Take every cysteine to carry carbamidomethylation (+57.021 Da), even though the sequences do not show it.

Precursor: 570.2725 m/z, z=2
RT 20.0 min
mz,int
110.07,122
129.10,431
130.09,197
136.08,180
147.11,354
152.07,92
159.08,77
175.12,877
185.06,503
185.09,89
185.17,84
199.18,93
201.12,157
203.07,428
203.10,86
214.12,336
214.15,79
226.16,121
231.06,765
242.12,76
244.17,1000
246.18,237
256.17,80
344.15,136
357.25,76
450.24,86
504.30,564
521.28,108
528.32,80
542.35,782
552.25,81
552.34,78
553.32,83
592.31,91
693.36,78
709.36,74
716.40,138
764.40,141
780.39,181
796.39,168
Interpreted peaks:
147.11	y1 +K
246.18	y2 +V
709.36	y7
796.39	y8 +S
231.06	b2 +DD
344.15	b3 +I
129.10	y1-H2O
130.09	y1-NH3
203.07	a2
Sequences that fit:
1) DDISTAAGM[Dioxidation]VK (0.80)
2) another sequence or form (0.20)
Observed mass: 1138.530 Da

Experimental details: The sample material stems from Homo sapiens. The proteins had been digested by trypsin. Fragment spectra were generated by HCD and measured on Q Exactive.